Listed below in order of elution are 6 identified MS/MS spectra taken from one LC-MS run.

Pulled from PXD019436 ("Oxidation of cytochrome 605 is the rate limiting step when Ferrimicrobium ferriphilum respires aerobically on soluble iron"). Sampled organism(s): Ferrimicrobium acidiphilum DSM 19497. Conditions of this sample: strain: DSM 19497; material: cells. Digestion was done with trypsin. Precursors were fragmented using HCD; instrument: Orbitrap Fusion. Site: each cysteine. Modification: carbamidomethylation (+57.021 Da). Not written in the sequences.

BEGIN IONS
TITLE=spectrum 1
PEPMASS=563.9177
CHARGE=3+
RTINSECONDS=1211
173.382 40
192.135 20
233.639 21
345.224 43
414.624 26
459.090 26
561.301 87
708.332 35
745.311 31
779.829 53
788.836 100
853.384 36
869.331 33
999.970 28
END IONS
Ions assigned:
345.224: y3
561.301: y5
708.332: y6
745.311: y13^2+
788.836: y14^2+
853.384: b8
779.829: y14-H2O^2+
Best match: LSGDHDVEEM[Oxidation]SEGIR (confidence 90%)

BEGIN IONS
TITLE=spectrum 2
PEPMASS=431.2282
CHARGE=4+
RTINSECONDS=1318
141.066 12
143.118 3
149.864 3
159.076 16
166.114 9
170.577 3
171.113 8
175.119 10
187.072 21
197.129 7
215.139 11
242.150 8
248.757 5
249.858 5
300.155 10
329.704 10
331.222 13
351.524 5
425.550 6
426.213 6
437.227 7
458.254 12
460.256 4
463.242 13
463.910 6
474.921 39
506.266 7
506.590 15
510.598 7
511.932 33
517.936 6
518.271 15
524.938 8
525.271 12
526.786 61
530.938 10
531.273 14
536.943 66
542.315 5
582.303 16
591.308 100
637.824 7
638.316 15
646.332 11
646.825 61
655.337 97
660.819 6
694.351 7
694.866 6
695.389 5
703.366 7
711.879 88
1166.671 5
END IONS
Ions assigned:
175.119: y1
331.222: y2
166.114: y2^2+
329.704: y5^2+
458.254: y7^2+
526.786: y8^2+
351.524: y8^3+
591.308: y9^2+
655.337: y10^2+
437.227: y10^3+
711.879: y11^2+
474.921: y11^3+
517.936: y12^3+
536.943: y13^3+
171.113: b2
300.155: b3
518.271: y8-NH3^2+
582.303: y9-H2O^2+
646.332: y10-H2O^2+
646.825: y10-NH3^2+
703.366: y11-NH3^2+
143.118: a2
159.076: int GE-CO
187.072: int GE
242.150: int LQ
Best match: LGELQEHQEVVERR (confidence 99%)

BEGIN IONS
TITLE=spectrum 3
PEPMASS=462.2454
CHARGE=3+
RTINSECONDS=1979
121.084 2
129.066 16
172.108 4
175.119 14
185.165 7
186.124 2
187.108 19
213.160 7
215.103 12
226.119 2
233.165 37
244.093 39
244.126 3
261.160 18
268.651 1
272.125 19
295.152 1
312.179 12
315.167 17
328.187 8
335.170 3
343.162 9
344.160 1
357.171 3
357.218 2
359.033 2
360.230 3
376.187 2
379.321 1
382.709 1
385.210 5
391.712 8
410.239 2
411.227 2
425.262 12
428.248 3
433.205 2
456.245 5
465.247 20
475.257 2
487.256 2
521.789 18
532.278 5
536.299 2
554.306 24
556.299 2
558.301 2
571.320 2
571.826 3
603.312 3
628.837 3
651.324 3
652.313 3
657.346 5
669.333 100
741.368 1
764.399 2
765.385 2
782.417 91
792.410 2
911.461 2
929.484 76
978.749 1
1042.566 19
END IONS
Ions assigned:
175.119: y1
312.179: y2
425.262: y3
554.306: y4
669.333: y5
335.170: y5^2+
782.417: y6
391.712: y6^2+
929.484: y7
465.247: y7^2+
1042.566: y8
521.789: y8^2+
571.320: y9^2+
628.837: y10^2+
657.346: y11^2+
129.066: b2
244.093: b3
343.162: b4
456.245: b5
603.312: b6
295.152: y2-NH3
536.299: y4-H2O
268.651: y4-H2O^2+
651.324: y5-H2O
764.399: y6-H2O
765.385: y6-NH3
382.709: y6-H2O^2+
315.167: a4
428.248: a5
185.165: int VL-CO
187.108: int DV-CO
213.160: int VL
215.103: int DV
233.165: int LF-CO
261.160: int LF
272.125: int GDV
328.187: int DVL
360.230: int VLF
376.187: int FID
385.210: int GDVL
475.257: int DVLF
Best match: AGDVLFIDEIHR (confidence 99%)

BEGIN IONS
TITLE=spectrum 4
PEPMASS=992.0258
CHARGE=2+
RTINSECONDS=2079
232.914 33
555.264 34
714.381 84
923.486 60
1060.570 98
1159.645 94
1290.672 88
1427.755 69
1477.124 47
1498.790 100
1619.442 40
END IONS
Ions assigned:
1060.570: y11
1159.645: y12
1290.672: y13
1427.755: y14
714.381: y14^2+
1498.790: y15
923.486: b9
Best match: SANLVAHMVSTQGAAGSIIR (confidence 90%)

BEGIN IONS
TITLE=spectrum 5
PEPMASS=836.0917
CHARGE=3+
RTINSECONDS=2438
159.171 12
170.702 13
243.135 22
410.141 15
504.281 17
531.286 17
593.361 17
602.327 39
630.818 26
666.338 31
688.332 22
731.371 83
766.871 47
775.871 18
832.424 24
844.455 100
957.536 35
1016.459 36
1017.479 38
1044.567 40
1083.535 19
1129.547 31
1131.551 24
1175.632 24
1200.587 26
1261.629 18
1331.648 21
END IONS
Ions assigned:
531.286: y5
602.327: y6
731.371: y7
844.455: y8
957.536: y9
1044.567: y10
1175.632: y11
243.135: b2
832.424: b8
630.818: b12^2+
1331.648: b13
666.338: b13^2+
766.871: b15-NH3^2+
Best match: ELVGAHPQLGEEAMSLIEADAAVR (confidence 90%)

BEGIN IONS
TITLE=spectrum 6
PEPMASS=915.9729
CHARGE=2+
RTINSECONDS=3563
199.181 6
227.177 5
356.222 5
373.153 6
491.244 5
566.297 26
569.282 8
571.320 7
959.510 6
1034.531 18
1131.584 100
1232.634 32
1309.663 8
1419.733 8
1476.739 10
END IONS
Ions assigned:
1034.531: y9
1131.584: y10
566.297: y10^2+
1232.634: y11
227.177: b2
356.222: b3
571.320: y5-H2O
199.181: a2
373.153: int EGW
Best match: ILEGWTPPYNATVVDR (confidence 90%)